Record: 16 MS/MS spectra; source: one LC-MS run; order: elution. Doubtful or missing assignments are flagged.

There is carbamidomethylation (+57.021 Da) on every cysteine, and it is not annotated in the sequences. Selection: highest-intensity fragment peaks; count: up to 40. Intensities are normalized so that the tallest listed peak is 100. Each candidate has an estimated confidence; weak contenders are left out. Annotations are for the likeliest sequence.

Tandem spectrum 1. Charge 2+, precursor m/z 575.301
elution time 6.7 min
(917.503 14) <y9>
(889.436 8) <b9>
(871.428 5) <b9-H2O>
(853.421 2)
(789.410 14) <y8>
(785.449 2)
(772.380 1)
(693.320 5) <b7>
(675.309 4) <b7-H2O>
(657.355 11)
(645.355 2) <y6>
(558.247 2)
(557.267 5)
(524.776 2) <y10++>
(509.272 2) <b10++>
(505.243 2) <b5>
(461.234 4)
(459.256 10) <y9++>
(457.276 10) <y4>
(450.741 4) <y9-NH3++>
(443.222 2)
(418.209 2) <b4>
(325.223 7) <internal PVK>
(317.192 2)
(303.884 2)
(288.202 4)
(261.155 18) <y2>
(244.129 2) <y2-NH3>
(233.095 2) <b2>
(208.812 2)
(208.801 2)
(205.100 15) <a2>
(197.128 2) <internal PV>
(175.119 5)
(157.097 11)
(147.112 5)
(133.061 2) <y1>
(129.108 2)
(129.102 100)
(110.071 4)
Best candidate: TMKGSSTPVKN
How sure: almost certain
Close rivals: -
Cleavages seen: 8 of 10

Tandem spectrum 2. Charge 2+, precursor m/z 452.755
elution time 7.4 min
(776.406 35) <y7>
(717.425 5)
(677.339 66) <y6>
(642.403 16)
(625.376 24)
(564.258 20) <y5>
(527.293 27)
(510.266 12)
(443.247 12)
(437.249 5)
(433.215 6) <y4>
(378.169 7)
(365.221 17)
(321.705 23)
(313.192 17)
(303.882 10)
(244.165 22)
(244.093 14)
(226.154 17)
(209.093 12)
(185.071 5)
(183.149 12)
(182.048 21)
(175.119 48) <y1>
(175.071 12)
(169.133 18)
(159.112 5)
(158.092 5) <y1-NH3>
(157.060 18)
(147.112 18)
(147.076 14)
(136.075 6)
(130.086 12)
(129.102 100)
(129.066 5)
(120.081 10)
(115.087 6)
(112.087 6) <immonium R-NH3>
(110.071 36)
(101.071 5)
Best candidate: KVIMSNGR
How sure: highly likely
Close rivals: -
Cleavages seen: 5 of 7

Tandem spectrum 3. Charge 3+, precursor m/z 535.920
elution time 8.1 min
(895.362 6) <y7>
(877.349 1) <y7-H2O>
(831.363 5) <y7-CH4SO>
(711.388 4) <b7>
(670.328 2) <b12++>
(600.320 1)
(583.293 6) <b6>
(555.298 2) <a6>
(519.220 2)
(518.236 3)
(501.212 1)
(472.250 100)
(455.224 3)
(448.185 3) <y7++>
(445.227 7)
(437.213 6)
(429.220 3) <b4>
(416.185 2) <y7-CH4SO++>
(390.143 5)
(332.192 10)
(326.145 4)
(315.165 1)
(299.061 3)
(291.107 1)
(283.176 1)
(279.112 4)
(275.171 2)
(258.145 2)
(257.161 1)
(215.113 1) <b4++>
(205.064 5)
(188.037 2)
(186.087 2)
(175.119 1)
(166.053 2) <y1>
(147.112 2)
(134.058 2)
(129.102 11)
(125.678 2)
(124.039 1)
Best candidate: GRNTPGKPMREDTM(+15.99)
How sure: highly likely
Close rivals: -
Cleavages seen: 5 of 13

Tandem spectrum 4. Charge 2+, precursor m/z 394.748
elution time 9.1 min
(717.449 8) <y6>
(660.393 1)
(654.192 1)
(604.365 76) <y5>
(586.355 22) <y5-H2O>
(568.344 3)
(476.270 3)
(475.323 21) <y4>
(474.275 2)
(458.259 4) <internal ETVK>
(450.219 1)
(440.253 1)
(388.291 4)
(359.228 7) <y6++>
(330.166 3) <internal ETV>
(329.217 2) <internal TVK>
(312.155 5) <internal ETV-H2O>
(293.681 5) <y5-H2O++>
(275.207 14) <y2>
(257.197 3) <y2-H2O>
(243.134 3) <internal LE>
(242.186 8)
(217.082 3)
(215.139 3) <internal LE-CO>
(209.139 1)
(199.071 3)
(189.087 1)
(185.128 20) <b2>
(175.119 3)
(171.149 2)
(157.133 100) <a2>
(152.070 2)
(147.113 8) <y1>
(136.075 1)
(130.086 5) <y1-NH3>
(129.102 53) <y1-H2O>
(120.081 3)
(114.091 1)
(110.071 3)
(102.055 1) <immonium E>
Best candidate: ALETVKK
How sure: more likely than not
Close rivals: -

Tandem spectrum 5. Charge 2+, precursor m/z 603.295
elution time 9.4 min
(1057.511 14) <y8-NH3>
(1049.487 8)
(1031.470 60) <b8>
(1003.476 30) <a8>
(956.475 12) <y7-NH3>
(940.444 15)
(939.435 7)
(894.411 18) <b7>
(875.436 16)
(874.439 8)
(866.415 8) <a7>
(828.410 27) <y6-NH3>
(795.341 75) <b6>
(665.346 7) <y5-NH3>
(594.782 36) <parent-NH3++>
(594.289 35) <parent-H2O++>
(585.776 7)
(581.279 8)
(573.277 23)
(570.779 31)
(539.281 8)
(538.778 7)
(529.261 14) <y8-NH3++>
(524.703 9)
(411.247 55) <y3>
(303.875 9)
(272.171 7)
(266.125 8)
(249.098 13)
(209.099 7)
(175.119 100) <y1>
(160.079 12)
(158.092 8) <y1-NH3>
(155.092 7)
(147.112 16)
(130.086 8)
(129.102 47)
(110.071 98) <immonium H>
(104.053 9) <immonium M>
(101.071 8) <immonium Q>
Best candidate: MTQYRDVHR
How sure: about even
Close rivals: -

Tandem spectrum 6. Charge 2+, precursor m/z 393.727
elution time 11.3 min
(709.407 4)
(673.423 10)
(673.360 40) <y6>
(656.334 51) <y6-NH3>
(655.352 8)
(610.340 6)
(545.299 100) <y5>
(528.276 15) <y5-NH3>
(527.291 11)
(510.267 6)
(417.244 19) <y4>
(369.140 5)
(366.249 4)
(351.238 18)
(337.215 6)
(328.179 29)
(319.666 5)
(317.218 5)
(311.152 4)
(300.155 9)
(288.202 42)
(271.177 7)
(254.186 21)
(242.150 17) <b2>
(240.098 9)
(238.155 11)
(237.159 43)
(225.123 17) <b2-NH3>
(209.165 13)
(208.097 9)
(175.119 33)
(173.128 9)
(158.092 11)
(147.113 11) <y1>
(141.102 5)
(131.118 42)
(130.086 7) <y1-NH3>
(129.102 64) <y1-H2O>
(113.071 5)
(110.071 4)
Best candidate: IQQAQAK
How sure: more likely than not
Close rivals: -

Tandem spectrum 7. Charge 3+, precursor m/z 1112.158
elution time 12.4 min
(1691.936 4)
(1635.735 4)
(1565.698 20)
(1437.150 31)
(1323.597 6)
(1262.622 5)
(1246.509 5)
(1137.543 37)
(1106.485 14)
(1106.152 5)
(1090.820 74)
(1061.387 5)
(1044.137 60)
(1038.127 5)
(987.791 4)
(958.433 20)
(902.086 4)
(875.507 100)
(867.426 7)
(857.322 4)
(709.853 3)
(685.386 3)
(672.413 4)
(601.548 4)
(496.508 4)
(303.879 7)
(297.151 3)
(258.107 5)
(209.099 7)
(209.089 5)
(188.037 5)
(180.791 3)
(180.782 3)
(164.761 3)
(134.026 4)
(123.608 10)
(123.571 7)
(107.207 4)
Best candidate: no peptide assigned

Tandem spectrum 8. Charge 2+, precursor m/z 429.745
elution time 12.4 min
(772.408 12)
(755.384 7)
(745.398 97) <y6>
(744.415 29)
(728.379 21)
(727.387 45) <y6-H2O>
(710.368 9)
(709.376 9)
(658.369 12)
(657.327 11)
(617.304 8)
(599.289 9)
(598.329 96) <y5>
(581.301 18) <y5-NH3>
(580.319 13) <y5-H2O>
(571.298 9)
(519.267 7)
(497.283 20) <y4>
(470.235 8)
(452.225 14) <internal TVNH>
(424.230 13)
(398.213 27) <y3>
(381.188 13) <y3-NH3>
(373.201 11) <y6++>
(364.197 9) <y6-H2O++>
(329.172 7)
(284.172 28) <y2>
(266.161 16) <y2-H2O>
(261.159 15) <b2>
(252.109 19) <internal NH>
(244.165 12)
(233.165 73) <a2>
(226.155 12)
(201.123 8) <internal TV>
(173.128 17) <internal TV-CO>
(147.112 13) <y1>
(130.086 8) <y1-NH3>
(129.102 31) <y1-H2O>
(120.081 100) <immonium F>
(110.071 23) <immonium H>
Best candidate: IFTVNHK
How sure: highly likely
Close rivals: -
Cleavages seen: 6 of 6

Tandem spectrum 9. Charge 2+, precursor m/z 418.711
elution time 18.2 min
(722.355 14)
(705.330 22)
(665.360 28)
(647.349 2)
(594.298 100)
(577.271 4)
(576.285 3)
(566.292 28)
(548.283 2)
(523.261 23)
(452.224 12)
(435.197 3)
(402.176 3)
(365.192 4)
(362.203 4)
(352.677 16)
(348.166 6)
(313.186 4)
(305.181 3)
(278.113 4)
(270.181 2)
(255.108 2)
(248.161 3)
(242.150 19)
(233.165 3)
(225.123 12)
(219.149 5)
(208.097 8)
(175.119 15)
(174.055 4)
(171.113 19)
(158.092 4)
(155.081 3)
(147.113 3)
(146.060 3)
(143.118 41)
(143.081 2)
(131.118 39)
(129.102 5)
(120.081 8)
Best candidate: unassigned

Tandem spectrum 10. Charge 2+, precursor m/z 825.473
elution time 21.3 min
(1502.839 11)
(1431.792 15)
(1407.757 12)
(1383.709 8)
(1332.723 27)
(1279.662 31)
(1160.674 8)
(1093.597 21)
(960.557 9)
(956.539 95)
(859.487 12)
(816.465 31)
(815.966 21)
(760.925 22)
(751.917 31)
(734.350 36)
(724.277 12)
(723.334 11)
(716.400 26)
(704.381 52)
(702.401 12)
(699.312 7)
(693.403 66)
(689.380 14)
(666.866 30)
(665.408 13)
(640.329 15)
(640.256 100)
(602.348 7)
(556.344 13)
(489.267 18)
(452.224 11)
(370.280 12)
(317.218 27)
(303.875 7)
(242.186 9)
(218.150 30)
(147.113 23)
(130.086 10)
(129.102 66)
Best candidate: none found

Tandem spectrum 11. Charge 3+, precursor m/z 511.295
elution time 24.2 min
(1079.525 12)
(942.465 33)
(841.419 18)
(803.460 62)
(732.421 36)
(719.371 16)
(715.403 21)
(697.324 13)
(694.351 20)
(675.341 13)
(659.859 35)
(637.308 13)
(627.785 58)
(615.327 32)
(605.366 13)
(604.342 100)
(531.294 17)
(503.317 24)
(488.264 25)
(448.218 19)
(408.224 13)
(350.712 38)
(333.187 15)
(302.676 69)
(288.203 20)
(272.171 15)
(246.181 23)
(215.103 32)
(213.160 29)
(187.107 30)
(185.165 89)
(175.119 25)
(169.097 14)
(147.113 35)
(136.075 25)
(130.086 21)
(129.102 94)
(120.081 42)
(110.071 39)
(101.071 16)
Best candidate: no reliable match

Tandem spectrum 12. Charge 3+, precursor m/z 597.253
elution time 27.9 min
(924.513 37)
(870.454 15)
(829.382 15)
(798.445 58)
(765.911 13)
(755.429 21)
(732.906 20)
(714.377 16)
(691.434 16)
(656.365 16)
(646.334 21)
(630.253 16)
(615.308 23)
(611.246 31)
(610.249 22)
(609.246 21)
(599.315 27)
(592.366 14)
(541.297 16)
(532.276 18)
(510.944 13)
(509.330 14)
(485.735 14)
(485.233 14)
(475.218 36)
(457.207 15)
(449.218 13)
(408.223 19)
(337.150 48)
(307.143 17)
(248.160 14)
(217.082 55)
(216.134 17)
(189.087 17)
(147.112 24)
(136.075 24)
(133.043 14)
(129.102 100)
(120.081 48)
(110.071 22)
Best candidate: none found

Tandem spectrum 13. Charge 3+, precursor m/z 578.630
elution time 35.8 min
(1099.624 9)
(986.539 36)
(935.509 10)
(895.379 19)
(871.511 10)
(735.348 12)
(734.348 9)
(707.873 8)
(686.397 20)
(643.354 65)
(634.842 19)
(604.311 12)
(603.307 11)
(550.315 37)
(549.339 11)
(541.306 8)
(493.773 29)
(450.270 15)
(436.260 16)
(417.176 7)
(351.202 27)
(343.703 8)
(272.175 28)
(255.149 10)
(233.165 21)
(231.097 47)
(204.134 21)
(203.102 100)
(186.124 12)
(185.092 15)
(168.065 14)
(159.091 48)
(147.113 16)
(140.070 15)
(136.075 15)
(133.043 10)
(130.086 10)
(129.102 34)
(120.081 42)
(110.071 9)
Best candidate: none found

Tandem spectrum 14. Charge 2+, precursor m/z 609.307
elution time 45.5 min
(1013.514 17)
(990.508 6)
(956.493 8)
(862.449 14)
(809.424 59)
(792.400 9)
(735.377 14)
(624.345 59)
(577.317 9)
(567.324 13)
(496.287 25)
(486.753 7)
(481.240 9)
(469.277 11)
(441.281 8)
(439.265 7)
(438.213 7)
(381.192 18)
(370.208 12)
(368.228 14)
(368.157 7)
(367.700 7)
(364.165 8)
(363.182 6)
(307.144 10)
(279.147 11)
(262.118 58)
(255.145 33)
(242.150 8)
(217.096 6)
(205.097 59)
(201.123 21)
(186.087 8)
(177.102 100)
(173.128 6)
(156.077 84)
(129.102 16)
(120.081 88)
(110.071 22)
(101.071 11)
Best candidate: not identified

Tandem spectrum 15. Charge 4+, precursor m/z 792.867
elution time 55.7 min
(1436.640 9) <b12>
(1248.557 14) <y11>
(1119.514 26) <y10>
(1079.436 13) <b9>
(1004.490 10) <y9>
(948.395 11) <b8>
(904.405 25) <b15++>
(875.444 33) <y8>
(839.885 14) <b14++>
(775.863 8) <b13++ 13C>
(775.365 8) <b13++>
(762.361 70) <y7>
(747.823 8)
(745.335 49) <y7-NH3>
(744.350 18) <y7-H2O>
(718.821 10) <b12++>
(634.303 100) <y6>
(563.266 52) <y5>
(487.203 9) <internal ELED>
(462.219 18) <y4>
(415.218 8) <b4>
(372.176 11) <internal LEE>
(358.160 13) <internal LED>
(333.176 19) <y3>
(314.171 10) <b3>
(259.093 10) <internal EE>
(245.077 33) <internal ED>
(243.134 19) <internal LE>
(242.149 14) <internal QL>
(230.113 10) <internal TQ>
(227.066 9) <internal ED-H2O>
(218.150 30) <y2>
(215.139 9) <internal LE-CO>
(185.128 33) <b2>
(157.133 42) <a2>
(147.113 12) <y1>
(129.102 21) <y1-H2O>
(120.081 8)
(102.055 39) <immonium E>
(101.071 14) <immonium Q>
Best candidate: ALETQM(+15.99)EEMKTQLEELEDELQATEDAK
How sure: highly likely
Close rivals: ALETQMEEM(+15.99)KTQLEELEDELQATEDAK [less likely]
The peaks do not settle the modification site.
Cleavages seen: 20 of 26

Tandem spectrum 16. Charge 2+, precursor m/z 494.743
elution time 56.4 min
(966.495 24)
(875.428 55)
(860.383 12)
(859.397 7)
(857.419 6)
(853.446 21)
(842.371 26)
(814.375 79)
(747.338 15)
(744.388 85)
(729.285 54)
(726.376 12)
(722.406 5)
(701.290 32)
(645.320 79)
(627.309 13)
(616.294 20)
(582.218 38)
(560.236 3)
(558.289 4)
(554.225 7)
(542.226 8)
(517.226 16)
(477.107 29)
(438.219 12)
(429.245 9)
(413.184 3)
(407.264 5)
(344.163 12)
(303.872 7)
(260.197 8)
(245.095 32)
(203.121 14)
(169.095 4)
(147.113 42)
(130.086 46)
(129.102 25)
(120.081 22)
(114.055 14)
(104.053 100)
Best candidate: none found

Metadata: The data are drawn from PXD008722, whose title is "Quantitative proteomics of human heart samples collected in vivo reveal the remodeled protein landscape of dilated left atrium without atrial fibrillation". The sample was obtained from Homo sapiens. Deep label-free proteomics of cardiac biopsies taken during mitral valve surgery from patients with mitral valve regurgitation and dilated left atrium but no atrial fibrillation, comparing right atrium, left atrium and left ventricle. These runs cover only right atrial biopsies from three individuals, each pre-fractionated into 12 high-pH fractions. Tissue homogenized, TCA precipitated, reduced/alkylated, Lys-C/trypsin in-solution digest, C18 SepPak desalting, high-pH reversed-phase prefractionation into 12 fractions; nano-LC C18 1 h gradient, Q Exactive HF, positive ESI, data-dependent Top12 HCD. Cleavage enzyme: trypsin. Acquired with HCD fragmentation.